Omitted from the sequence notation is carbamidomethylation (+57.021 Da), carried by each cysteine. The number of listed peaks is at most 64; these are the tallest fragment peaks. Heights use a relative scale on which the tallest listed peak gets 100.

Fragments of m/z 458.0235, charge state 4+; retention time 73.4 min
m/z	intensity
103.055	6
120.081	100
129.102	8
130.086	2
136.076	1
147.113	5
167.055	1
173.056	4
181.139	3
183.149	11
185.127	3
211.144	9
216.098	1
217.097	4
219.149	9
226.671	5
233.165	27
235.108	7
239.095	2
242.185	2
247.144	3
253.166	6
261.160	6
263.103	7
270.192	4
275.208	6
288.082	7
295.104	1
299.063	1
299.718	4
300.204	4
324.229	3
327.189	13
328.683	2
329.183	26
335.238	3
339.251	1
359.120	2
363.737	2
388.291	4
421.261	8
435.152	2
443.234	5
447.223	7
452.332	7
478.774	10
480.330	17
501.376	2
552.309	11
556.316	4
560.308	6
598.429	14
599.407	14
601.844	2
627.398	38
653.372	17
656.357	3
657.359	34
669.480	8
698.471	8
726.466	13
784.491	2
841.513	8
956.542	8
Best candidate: IRPIFVFDGDAPLLKK (0.99)
Mods: none
Theoretical neutral mass: 1828.0611 Da
Cleavages seen: 13 of 15
Protein match: DNA excision repair protein ERCC-5 (ERCC5, P28715)
Residues: 70-85
Order not shown by the fragments: I1-R2, P3-I4
Annotation:
103.055	6	?
120.081	100	imm(F)
129.102	8	y1-H2O
130.086	2	y1-NH3
136.076	1	?
147.113	5	y1
167.055	1	?
173.056	4	internal-DG
181.139	3	?
183.149	11	internal-PI-CO
185.127	3	?
211.144	9	internal-PI
216.098	1	?
217.097	4	?
219.149	9	internal-FV-CO
226.671	5	?
233.165	27	internal-IF-CO
235.108	7	internal-FD-CO
239.095	2	?
242.185	2	internal-LK
247.144	3	internal-FV
253.166	6	b2-NH3
261.160	6	internal-IF
263.103	7	internal-FD
270.192	4	b2
275.208	6	y2
288.082	7	internal-DGD
295.104	1	?
299.063	1	?
299.718	4	y5 2+
300.204	4	?
324.229	3	internal-PLL
327.189	13	?
328.683	2	?
329.183	26	?
335.238	3	y6 2+
339.251	1	a3
359.120	2	internal-DGDA
363.737	2	b6 2+
388.291	4	y3
421.261	8	y8 2+
435.152	2	internal-FDGD
443.234	5	?
447.223	7	?
452.332	7	a4
478.774	10	y9 2+
480.330	17	b4
501.376	2	y4
552.309	11	y10 2+
556.316	4	?
560.308	6	?
598.429	14	y5
599.407	14	a5
601.844	2	y11 2+
627.398	38	b5
653.372	17	?
656.357	3	?
657.359	34	?
669.480	8	?
698.471	8	a6
726.466	13	b6
784.491	2	y7
841.513	8	y8
956.542	8	y9

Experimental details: Sample from Homo sapiens. Conditions of this sample: extract: whole proteome; method: triplex SILAC (light/medium/heavy), basic reversed-phase fractionation, Q Exactive; silac mix: light DMSO, medium lenalidomide 1 uM, heavy lenalidomide 10 uM; fraction: 06. Digest: trypsin. Peptide fragmentation: HCD.